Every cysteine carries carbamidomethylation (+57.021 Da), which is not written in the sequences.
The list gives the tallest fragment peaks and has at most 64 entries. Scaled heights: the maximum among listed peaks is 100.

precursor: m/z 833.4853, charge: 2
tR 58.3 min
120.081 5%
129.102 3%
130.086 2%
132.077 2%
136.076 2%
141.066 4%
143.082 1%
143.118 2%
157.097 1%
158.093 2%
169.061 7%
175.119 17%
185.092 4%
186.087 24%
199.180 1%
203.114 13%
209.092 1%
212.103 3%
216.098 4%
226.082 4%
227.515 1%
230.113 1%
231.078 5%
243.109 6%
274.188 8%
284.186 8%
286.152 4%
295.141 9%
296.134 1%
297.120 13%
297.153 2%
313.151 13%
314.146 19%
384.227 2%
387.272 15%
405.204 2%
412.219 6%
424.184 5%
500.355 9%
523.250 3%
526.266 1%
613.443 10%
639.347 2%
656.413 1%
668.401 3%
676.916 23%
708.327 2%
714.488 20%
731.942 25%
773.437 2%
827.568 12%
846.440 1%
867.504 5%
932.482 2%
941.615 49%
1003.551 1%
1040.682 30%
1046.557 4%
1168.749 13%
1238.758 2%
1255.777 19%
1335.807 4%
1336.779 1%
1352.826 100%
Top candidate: ANQPSQVNLTLLLVR
Est. probability: 0.99
Other contenders: none
Elemental formula: C73H128N22O22; Theoretical neutral mass: 1664.9574 Da; Precursor error: -0.8 ppm; Intensity explained: 84%; Bond coverage: 13 of 14; Protein: Lipoprotein (MXAN_2160, Q1DAE0); Protein's organism: Myxococcus xanthus; Precursor neutral mass: 1664.956 Da; Order not shown by the fragments: A1-N2
What each peak is: y12 (1352.826); y8 (941.615); y9 (1040.682); y13-H2O 2+ (731.942); b2 (186.087); y12 2+ (676.916); y6 (714.488); b3 (314.146); y11 (1255.777); y1 (175.119); y3 (387.272); y10 (1168.749); internal-QPS (313.151); b3-NH3 (297.120); y7 (827.568); y5 (613.443); y4 (500.355); internal-QPS-H2O (295.141); y2 (274.188); b2-NH3 (169.061); internal-NQ (243.109); internal-PSQV (412.219); internal-SQ (216.098); internal-PS (185.092); y12-NH3 (1335.807); a3 (286.152); y12-NH3 2+ (668.401); y11-NH3 (1238.758); internal-PSQVNL (639.347); a2 (158.093); b7-NH3 (708.327); internal-PSQVN (526.266); internal-PS-CO (157.097); b3-H2O (296.134)

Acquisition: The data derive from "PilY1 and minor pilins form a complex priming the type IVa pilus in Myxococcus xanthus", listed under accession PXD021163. Organism(s): Myxococcus xanthus DK 1622. Sample details: strain: DK1622 derivative. Digestion was done with trypsin. Acquisition instrument: Q Exactive.